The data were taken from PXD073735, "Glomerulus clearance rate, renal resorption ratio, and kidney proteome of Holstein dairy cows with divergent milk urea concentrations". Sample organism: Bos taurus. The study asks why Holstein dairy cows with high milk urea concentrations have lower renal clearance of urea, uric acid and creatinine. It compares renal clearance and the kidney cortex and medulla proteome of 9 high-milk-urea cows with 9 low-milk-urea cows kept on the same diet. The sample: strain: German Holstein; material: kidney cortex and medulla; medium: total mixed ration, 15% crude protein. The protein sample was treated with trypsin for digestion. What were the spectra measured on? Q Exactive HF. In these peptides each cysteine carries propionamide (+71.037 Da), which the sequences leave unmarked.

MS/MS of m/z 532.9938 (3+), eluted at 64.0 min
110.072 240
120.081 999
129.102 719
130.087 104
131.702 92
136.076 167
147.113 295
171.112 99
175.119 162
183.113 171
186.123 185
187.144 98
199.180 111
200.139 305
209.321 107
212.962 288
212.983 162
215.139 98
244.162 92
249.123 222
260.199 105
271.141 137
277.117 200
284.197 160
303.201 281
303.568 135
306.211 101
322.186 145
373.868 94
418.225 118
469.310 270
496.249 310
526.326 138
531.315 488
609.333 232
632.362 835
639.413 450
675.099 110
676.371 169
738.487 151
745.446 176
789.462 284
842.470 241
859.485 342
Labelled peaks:
147.113,y(1)
303.201,y(3)
418.225,y(4)
531.315,y(5)
632.362,y(6)
745.446,y(7)
859.485,y(8)
186.123,b(2)
469.310,b(5)
639.413,b(7)
738.487,b(8)
129.102,y(1)-H2O
130.087,y(1)-NH3
842.470,y(8)-NH3
271.141,int(GVN)
284.197,int(LGL)
Top candidate: GKLGLIGVNLTLDGVK, almost certain
Modifications: none
Chemical formula: C72H129N19O21
Mass error: -0.9 ppm
Matched intensity: 48%
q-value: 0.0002
Protein: ATP-citrate synthase (ACLY, Q32PF2)
Species: Bos taurus